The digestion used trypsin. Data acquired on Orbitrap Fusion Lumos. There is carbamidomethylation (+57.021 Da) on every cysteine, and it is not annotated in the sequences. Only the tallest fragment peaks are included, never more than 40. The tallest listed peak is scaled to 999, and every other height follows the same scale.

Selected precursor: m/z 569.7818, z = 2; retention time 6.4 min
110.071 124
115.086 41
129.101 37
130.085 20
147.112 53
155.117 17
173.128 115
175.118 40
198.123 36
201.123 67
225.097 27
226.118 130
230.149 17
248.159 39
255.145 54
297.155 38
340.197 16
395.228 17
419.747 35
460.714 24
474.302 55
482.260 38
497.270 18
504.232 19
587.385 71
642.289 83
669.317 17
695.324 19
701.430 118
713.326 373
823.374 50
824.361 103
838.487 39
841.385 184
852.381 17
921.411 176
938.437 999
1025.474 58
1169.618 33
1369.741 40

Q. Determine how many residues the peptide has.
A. 10 residues.

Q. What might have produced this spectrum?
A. LSPQACSFTK (99%)

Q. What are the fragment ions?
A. 147.112 [y1], 248.159 [y2], 395.228 [y3], 482.260 [y4], 642.289 [y5], 713.326 [y6], 841.385 [y7], 938.437 [y8], 1025.474 [y9], 201.123 [b2], 497.270 [b5], 129.101 [y1-H2O], 130.085 [y1-NH3], 230.149 [y2-H2O], 823.374 [y7-H2O], 824.361 [y7-NH3], 921.411 [y8-NH3], 460.714 [y8-H2O²⁺], 504.232 [y9-H2O²⁺], 173.128 [a2], 198.123 [internal PQ-CO], 226.118 [internal PQ], 297.155 [internal PQA]